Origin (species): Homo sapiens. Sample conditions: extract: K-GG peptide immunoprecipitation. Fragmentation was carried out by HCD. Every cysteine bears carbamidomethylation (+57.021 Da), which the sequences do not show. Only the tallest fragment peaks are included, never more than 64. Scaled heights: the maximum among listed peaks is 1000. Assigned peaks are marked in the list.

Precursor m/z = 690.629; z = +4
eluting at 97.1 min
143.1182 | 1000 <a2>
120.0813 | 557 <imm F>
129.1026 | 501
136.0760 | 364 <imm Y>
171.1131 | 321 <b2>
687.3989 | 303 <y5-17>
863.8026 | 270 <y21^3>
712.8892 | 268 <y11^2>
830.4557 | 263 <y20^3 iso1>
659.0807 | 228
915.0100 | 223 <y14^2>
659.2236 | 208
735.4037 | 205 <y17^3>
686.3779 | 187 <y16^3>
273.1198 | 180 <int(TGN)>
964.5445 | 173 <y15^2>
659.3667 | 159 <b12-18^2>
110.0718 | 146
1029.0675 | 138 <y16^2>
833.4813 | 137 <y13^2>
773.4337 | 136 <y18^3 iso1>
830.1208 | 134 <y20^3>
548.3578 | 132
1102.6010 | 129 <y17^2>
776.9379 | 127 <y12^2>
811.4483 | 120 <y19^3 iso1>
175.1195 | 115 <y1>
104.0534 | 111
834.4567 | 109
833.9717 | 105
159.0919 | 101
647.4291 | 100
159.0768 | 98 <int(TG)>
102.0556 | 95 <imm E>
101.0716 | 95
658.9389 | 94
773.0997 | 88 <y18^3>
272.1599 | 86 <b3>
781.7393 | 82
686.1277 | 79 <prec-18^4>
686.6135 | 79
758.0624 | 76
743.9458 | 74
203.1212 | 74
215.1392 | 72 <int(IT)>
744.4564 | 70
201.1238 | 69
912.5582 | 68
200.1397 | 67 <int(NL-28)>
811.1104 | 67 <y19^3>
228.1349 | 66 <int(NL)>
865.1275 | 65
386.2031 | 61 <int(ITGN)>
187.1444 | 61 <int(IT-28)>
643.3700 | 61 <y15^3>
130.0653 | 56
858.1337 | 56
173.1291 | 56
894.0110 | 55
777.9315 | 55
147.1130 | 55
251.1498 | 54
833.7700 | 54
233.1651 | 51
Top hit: GITGNLFEVYLKPYFLEAYRPIR
Assignment confidence: 99%
Mods: none; Chemical formula: C133H199N31O33; Monoisotopic mass: 2758.4847 Da; Intensity explained: 68%; Bonds covered: 12 of 22; From protein: Transitional endoplasmic reticulum ATPase (VCP, P55072); Position in protein: 125-147; Species: Homo sapiens